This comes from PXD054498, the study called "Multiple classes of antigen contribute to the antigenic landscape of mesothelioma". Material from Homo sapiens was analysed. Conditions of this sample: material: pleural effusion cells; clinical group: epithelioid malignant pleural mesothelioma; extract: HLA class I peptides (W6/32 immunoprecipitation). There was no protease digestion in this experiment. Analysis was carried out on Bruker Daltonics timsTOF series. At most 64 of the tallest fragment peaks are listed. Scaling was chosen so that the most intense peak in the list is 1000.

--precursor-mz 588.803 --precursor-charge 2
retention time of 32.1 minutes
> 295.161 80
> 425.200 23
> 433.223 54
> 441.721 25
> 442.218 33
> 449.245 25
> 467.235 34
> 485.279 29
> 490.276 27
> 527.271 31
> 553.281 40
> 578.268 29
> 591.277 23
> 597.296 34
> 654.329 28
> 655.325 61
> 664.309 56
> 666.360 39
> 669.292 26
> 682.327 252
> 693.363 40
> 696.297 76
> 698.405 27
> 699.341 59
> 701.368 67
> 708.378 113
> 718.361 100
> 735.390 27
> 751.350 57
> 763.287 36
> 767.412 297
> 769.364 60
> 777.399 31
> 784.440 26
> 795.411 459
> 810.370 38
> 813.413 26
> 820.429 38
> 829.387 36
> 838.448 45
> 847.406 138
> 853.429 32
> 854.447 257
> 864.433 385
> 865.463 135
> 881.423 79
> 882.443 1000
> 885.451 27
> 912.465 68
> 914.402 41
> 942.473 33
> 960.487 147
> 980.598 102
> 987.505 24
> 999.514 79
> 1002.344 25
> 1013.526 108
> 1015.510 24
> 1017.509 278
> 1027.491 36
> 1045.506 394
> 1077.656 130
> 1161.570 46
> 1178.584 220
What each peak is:
| m/z | ion |
|---|---|
| 295.161 | y2+ +YL |
| 1013.526 | y8+ |
| 467.235 | b3+ +YFR |
| 682.327 | b5+ +QS |
| 795.411 | b6+ +L |
| 882.443 | b7+ +S |
| 441.721 | b7++ |
| 1045.506 | b8+ +Y |
| 578.268 | b4-NH3+ |
| 664.309 | b5-H2O+ |
| 777.399 | b6-H2O+ |
| 864.433 | b7-H2O+ |
| 1027.491 | b8-H2O+ |
| 654.329 | a5+ |
| 767.412 | a6+ |
| 854.447 | a7+ |
| 1017.509 | a8+ |
| 485.279 | int. RQSL |
Proposed peptide: YFRQSLSYL
Conf.: almost certain
Formula: C56H81N13O15
Calculated mass: 1175.5975 Da
Matched intensity: 59%
Protein's organism: Homo sapiens
Neutral mass: 1175.591 Da